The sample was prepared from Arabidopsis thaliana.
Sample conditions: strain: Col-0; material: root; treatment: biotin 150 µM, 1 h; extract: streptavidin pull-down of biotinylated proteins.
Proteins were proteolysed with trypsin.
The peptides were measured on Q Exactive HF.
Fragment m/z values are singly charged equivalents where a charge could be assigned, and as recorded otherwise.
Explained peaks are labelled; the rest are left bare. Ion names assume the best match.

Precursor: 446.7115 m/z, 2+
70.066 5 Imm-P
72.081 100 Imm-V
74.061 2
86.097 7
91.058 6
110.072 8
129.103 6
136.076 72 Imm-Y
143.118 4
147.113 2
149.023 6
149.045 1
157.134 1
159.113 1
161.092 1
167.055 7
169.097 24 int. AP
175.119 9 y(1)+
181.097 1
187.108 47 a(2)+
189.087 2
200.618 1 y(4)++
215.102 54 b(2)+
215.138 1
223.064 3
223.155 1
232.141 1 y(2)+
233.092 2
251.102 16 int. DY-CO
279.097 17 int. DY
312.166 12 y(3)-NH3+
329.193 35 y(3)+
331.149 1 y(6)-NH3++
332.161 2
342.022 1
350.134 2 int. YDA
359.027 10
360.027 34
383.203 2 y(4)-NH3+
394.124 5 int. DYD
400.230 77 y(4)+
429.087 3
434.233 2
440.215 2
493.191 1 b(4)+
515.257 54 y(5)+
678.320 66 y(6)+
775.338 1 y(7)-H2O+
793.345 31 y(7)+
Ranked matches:
1. VDYDAPGR	99%
Elemental formula: C38H57N11O14; Mass error: -0.2 ppm; Matched intensity: 84%; Backbone bonds with an ion: 7 of 7; Precursor neutral mass: 891.408 Da; Order not fixed by the main ion series: none